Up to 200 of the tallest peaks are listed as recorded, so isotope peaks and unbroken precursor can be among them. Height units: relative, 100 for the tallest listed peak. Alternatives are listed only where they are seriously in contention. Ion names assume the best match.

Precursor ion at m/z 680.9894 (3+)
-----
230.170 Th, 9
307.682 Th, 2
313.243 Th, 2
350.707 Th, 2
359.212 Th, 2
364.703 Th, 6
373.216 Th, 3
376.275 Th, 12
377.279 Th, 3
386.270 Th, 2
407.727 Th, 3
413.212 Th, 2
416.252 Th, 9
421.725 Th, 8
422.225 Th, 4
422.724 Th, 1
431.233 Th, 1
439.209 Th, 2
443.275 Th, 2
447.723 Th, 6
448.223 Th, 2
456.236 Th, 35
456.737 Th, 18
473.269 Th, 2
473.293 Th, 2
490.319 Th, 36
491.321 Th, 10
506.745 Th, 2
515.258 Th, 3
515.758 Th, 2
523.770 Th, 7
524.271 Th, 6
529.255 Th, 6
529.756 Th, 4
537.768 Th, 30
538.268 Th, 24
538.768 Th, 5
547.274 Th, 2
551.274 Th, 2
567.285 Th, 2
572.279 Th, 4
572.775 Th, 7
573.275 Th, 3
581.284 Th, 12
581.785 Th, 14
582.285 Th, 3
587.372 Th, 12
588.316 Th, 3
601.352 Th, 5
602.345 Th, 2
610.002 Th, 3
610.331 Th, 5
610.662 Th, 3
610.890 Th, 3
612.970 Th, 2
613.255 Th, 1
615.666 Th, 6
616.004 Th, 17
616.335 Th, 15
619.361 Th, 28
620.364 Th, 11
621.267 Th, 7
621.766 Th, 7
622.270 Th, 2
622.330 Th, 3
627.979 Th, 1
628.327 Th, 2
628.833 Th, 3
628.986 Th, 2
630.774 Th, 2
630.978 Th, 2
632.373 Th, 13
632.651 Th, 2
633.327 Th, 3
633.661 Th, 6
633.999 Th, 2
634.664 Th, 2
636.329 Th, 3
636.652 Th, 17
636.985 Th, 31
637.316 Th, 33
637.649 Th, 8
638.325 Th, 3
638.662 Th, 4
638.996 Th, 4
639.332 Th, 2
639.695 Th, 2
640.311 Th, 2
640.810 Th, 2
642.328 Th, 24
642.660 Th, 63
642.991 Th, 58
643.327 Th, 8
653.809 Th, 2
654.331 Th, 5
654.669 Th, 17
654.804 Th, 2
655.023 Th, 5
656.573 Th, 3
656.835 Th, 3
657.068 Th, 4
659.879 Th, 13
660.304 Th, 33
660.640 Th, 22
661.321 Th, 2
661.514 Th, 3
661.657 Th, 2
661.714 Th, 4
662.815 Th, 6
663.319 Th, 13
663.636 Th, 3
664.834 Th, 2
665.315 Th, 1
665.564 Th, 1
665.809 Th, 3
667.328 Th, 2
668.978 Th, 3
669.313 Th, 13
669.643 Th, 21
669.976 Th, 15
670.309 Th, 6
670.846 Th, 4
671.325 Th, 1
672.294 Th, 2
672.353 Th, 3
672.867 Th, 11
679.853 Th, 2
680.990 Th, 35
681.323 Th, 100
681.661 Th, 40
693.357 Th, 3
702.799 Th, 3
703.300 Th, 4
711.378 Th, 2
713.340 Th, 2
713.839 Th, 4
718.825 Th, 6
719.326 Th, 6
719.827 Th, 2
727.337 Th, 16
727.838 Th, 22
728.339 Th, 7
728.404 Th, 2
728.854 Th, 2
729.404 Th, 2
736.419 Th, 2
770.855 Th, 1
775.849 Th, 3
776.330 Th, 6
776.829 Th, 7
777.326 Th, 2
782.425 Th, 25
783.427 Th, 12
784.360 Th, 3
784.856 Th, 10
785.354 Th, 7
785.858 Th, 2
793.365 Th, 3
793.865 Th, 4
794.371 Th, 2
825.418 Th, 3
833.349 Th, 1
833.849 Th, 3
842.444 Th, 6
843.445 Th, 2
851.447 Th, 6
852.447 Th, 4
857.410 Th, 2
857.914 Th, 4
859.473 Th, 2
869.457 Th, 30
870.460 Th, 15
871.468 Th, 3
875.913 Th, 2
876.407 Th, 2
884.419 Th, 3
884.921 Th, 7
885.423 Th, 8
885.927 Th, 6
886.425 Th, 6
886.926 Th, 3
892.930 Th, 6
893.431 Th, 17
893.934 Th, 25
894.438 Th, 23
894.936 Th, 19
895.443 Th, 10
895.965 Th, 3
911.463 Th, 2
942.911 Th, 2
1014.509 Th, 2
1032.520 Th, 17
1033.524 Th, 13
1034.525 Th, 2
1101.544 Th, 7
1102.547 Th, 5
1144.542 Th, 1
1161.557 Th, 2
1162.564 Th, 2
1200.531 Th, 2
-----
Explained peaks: 376.275: y1; 490.319: y2; 619.361: y3; 782.425: y4; 869.457: y5; 1032.520: y6; 386.270: b1; 307.682: b3 2+; 728.404: b4; 364.703: b4 2+; 842.444: b5; 421.725: b5 2+; 776.330: b10 2+; 833.349: b11 2+; 473.293: y2-NH3; 601.352: y3-H2O; 851.447: y5-H2O; 1014.509: y6-H2O; 1101.544: y7-H3PO4; 551.274: y7-H3PO4 2+; 665.315: y9-H3PO4 2+; 711.378: b4-NH3; 825.418: b5-NH3; 413.212: b5-NH3 2+; 911.463: b6-H3PO4; 456.236: b6-H3PO4 2+; 537.768: b7-H3PO4 2+; 1161.557: b8-H3PO4; 581.284: b8-H3PO4 2+; 621.267: b8-H2O 2+; 662.815: b9-H3PO4 2+; 702.799: b9-H2O 2+; 727.337: b10-H3PO4 2+; 784.360: b11-H3PO4 2+; 680.990: prec 3+; 230.170: cleaved tag; 377.279: y1 iso1; 422.225: b5 2+ iso1; 422.724: b5 2+ iso2; 456.737: b6-H3PO4 2+ iso1; 491.321: y2 iso1; 538.268: b7-H3PO4 2+ iso1; 538.768: b7-H3PO4 2+ iso2; 581.785: b8-H3PO4 2+ iso1; 582.285: b8-H3PO4 2+ iso2; 620.364: y3 iso1; 621.766: b8-H2O 2+ iso1; 622.270: b8-H2O 2+ iso2; 703.300: b9-H2O 2+ iso1; 727.838: b10-H3PO4 2+ iso1; 728.339: b10-H3PO4 2+ iso2; 776.829: b10 2+ iso1; 777.326: b10 2+ iso2; 783.427: y4 iso1; 843.445: b5 iso1; 852.447: y5-H2O iso1; 870.460: y5 iso1; 871.468: y5 iso2; 1033.524: y6 iso1; 1034.525: y6 iso2; 1102.547: y7-H3PO4 iso1; 1162.564: b8-H3PO4 iso1
Proposed peptide: [+229.1629]-RNNNNS[+79.9663]YSYENK[+229.1629]
Est. probability: 99%
Runners-up: none
Elemental formula: C77[13C]8H132N23[15N]2O31P; Precursor error: -0.2 ppm; Share of listed intensity explained: 35%; Bond coverage: 10 of 11; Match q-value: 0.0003; Taxon: Plasmodium falciparum; Precursor neutral mass: 2039.946 Da

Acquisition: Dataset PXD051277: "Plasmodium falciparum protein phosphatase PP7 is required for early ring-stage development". Organism(s): Plasmodium falciparum 3D7. The sample: strain: 3D7 DiCre PP7-HA:loxP; material: schizonts (saponin-lysed parasite pellet); medium: RPMI 1640 with Albumax II in human erythrocytes; extract: SMOAC phosphopeptide enrichment, basic reversed-phase fractionation; tmt channels: vehicle (DMSO) vs rapamycin-induced PP7 disruption, 5 each; fraction: fraction 4. Proteins were digested with trypsin. These are CID spectra acquired on Orbitrap Eclipse.